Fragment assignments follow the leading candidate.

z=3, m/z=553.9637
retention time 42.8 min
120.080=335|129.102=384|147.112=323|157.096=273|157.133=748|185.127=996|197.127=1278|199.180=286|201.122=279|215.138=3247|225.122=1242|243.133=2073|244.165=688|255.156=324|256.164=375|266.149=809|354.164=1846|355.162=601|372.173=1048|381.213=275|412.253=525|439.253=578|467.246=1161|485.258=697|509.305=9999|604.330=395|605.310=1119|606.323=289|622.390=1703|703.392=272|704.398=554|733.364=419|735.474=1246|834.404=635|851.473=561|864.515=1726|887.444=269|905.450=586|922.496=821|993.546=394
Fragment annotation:
- y1 +K, 147.112
- y5, 605.310
- y6 +Q, 733.364
- y7 +T, 834.404
- y8 +A, 905.450
- b2 +VG, 157.096
- y2-NH3, 201.122
- y8-H2O, 887.444
- b4-H2O, 355.162
- a2, 129.102
Possible peptides:
  VGDTVLGIATQC[Carbamidomethyl]VQAK (90%)
Modifications: carbamidomethylation on C12
Precursor mass error: +1.9 ppm
Explained intensity: 12%
Backbone bonds with an ion: 6 of 15
Residues whose order the peaks leave open: V1-G2, D3-I8, C12-A15

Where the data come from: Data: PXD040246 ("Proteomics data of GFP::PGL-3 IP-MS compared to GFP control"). The material is from Caenorhabditis elegans. Conditions of this sample: material: embryos; treatment: heat stress (26 °C); extract: GFP-Trap immunoprecipitation. Enzyme used for proteolysis: trypsin. Instrument: Orbitrap Exploris 480 (fragmentation by HCD).